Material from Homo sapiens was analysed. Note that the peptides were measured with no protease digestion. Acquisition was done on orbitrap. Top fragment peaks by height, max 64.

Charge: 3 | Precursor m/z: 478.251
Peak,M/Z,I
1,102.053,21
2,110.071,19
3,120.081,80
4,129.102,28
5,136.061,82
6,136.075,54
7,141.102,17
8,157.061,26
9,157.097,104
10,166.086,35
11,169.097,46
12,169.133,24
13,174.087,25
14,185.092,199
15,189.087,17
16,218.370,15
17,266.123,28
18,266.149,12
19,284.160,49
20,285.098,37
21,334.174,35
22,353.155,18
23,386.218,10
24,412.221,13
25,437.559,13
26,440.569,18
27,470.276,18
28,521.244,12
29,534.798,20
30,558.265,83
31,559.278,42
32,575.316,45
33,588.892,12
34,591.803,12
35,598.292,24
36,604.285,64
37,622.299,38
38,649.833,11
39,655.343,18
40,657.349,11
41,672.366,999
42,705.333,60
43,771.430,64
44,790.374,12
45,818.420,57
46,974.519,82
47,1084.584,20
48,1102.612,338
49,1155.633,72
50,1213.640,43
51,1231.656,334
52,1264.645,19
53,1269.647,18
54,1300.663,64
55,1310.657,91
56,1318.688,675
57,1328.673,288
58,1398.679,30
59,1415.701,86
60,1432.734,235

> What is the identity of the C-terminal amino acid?
Tyrosine, written Y.

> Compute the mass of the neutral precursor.
Neutral mass: 1431.731 Da; formula: (m/z − 1.00728) × 3.

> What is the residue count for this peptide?
A total of 11 residues.

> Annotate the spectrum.
558.265 y4 | 705.333 y5 | 818.420 y6 | 974.519 y7 | 1102.612 y8 | 1231.656 y9 | 1318.688 y10 | 1213.640 y9-H2O | 598.292 b5-NH3 | 174.087 a2 | 1432.734 precursor | 102.053 immonium E | 120.081 immonium F | 136.075 immonium Y

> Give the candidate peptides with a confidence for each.
NSEKRLFGRYY
Confidence in the match: near certain, 99%
Runners-up: none found

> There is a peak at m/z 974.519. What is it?
m/z: 974.519 | Ion: y7 | Description: the last 7 residues (RLFGRYY), charge 1+

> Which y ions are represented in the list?
y4, y5, y6, y7, y8, y9 and y10.